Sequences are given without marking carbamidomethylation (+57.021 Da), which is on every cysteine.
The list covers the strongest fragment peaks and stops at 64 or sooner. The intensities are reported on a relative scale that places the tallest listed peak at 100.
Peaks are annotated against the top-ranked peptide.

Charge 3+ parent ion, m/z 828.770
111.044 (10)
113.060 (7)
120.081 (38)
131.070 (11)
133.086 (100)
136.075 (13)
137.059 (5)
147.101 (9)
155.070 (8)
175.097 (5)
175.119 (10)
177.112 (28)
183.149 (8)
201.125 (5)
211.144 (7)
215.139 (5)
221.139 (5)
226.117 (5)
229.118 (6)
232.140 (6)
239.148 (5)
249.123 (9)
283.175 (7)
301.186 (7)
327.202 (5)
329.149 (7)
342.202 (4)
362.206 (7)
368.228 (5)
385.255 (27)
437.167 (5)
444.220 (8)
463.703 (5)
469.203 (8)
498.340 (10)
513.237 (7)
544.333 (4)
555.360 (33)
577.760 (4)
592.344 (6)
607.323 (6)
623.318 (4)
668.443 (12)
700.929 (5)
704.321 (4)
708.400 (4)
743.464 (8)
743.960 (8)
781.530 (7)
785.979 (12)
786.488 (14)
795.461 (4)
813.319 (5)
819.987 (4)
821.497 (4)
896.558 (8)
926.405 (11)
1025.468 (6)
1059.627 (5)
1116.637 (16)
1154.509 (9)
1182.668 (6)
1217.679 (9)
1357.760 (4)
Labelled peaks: 175.12: y1, 385.26: y3, 498.34: y4, 555.36: y5, 668.44: y6, 781.53: y7, 896.56: y8, 1059.63: y9, 1116.64: y10, 1217.68: y11, 469.20: b4, 813.32: b7, 926.41: b8, 1025.47: b9, 1154.51: b10, 368.23: y3-NH3, 342.20: int(LVE), 437.17: int(TGYD), 136.08: imm(Y)
Putative peptide: NPQEPSCLVELTGYDLIGLPLR
Assignment confidence: 99%
Close rivals: none found
PTMs: only the fixed ones
Theoretical neutral mass: 2483.2730 Da
Bonds covered: 15 of 21
Order not shown by the fragments: N1-E4, P5-C7, P20-L21

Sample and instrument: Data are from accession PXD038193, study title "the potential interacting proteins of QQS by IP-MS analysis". The sample was obtained from Arabidopsis thaliana. The sample: material: anthers; time: flower stage 12-15; genotype: QQS overexpression (35S:QQS-Flag); extract: anti-FLAG immunoprecipitation. The digest was prepared with trypsin. For these measurements the instrument was LTQ and fragmentation was done by HCD.